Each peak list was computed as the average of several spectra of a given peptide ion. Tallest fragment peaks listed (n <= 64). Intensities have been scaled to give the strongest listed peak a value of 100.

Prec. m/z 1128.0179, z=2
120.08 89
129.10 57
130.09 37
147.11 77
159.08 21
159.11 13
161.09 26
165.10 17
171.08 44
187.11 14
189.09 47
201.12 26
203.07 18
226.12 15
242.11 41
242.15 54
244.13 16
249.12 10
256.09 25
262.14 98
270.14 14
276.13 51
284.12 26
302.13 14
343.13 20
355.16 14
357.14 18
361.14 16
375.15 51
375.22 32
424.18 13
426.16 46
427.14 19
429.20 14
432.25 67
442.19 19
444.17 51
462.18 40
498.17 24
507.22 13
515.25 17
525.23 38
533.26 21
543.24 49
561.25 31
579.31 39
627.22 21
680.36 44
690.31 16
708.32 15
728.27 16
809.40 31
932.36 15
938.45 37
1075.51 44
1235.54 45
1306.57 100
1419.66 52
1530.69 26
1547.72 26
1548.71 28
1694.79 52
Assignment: TSADSVFQIAC[Carbamidomethyl]HEETFGLDK
Est. probability: 99%
Alternative assignments: -
Chemical formula: C97H147N25O35S; Calculated monoisotopic mass: 2254.0212 Da; Intensity explained: 83%; Bonds covered: 17 of 19; From protein: Phosphopentomutase (deoB, P0A6K6); Taxon: Escherichia coli; Residues the ladder does not order: T1-S2, A3-D4
Ions assigned:
- 120.08: immonium F
- 129.10: y1-H2O
- 130.09: y1-NH3
- 147.11: y1
- 159.08: int. SA
- 159.11: int. SV-CO
- 161.09: a2
- 171.08: b2-H2O
- 187.11: int. SV
- 189.09: b2
- 203.07: int. DS
- 242.11: b3-H2O
- 242.15: int. QI
- 244.13: y2-H2O
- 249.12: int. TF
- 262.14: y2
- 276.13: int. FQ
- 284.12: int. DSV-H2O
- 302.13: int. DSV
- 357.14: b4-H2O
- 361.14: int. SADS
- 375.15: b4
- 375.22: y3
- 427.14: int. C[Carbamidomethyl]HE
- 432.25: y4
- 444.17: b5-H2O
- 462.18: b5
- 498.17: int. AC[Carbamidomethyl]HE
- 533.26: a6
- 543.24: b6-H2O
- 561.25: b6
- 579.31: y5
- 680.36: y6
- 690.31: b7-H2O
- 708.32: b7
- 809.40: y7
- 938.45: y8
- 1075.51: y9
- 1235.54: y10
- 1306.57: y11
- 1419.66: y12
- 1530.69: y13-NH3
- 1547.72: y13
- 1548.71: y13 isotope
- 1694.79: y14

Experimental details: Material from Escherichia coli was analysed. Fragmentation used: HCD.